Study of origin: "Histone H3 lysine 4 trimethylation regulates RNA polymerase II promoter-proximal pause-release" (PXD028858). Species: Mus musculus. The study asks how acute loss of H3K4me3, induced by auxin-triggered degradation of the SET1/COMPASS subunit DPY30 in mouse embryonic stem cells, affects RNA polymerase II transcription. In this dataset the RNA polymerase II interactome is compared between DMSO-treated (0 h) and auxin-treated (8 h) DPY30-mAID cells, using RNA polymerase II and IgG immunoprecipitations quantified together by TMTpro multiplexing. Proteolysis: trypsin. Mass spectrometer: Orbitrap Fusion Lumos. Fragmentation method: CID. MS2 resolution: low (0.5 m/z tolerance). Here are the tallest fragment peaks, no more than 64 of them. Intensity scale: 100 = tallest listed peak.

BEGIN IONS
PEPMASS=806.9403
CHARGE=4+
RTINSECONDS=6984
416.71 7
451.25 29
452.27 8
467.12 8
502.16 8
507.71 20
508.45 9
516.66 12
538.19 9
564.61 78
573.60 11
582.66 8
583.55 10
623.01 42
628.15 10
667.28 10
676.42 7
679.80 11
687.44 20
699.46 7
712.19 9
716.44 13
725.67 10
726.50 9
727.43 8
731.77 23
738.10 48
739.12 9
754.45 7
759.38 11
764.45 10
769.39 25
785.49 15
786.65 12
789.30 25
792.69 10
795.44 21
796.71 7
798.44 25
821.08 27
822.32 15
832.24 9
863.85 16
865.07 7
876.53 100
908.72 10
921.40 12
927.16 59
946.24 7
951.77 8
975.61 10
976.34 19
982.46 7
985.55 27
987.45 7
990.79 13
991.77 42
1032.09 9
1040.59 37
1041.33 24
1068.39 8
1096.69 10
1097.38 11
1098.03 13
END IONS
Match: [TMTpro]-EVVEAVTIVETPPM[Oxidation]VVVGIVGYVETPR and a sodium ion in place of a proton (+21.982 Da), position not fixed by the fragments, probability 30%
Peak assignments: 502.16 = y4 | 764.45 = y6 | 1040.59 = y19++ | 1097.38 = y20++ | 623.01 = b9++ | 1068.39 = b17++ | 1096.69 = b18++